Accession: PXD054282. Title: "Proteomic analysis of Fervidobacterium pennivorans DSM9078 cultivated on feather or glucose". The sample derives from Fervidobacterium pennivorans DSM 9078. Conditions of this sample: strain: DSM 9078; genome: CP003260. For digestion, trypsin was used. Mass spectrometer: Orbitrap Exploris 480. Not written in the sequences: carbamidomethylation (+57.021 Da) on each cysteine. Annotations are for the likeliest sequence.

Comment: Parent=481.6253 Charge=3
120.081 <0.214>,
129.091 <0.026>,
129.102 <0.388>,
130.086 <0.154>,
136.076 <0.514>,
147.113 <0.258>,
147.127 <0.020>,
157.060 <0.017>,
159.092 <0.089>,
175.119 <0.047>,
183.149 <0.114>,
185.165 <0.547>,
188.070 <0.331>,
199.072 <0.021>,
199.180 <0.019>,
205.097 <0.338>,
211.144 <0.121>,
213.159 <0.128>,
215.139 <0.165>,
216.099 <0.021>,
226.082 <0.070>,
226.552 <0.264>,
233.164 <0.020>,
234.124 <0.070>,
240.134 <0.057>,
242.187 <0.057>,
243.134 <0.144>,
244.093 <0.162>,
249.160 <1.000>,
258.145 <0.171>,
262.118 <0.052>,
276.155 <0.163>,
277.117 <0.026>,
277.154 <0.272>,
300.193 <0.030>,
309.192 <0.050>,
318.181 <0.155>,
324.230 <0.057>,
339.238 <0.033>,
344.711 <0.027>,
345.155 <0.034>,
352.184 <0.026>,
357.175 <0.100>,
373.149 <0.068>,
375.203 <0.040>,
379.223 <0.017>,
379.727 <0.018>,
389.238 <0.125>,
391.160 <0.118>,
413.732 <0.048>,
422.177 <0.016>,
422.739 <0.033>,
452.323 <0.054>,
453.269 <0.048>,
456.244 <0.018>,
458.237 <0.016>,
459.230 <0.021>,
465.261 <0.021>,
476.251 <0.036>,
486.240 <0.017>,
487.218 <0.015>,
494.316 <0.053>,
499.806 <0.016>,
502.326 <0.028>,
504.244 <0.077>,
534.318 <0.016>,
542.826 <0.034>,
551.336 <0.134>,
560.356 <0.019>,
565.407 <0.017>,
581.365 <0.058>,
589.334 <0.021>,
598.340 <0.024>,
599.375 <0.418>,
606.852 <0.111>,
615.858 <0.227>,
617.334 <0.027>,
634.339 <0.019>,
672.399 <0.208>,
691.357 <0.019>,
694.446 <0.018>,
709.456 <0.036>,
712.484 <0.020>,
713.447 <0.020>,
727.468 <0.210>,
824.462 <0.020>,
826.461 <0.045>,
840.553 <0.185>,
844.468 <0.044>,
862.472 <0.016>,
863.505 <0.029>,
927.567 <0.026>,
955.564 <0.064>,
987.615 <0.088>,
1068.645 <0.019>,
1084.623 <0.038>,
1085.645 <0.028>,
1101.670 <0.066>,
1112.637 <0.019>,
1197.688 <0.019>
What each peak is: 185.165 = a2; 599.375 = y5; 129.102 = y1-H2O; 147.113 = y1; 615.858 = y10++; 120.081 = imm. F; 727.468 = y6; 672.399 = y11++; 840.553 = y7; 258.145 = y2-H2O; 276.155 = y2; 130.086 = y1-NH3; 551.336 = y9++; 213.159 = b2; 389.238 = y3; 391.160 = int. ENF; 606.852 = y10-H2O++; 357.175 = int. LEN; 987.615 = y8; 504.244 = int. LENF; 373.149 = int. ENF-H2O; 1101.670 = y9; 581.365 = y5-H2O; 324.230 = int. PII; 452.323 = int. LKPI; 494.316 = y8++; 453.269 = int. PIIE; 375.203 = int. NFL; 709.456 = y6-H2O; 542.826 = y9-NH3++; 339.238 = int. LKP; 300.193 = y5++; 502.326 = y4; 456.244 = b4
Candidates, best first:
* VLENFLKPIIEK, very strong
Mods: none; Share of listed intensity explained: 47%; Bonds covered: 11 of 11; Observed mass: 1441.854 Da; Residues the ladder does not order: none